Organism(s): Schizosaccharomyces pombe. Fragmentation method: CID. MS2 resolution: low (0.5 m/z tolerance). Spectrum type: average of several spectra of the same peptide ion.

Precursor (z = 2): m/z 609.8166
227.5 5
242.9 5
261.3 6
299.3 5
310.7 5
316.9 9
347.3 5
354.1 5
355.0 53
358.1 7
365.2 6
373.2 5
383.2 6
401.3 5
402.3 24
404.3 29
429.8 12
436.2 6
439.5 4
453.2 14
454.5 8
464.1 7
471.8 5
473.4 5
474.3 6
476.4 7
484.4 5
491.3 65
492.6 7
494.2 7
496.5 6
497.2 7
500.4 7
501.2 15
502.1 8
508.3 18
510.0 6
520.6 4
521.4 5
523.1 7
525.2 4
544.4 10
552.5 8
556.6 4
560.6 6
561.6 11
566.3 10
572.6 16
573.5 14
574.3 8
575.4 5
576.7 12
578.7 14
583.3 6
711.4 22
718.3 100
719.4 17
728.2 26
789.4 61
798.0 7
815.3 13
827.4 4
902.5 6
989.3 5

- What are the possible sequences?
  MANIAQVSTQR
Conf.: 0.99

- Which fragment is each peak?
  316.9 = b3; 402.3 = a4; 404.3 = y3; 491.3 = y4; 501.2 = b5; 544.4 = y10(2+); 711.4 = b7-NH3; 718.3 = y6; 719.4 = y6 M+1; 728.2 = b7; 789.4 = y7; 815.3 = b8; 902.5 = y8

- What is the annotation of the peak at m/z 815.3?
  The peak at m/z 815.3 is assigned to b8, which represents the first 8 residues (MANIAQVS), charge 1+.

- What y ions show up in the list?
  y3, y4, y6, y7, y8 and y10.

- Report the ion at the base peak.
  Peak m/z 718.3 -> y6: the last 6 residues (QVSTQR), charge 1+.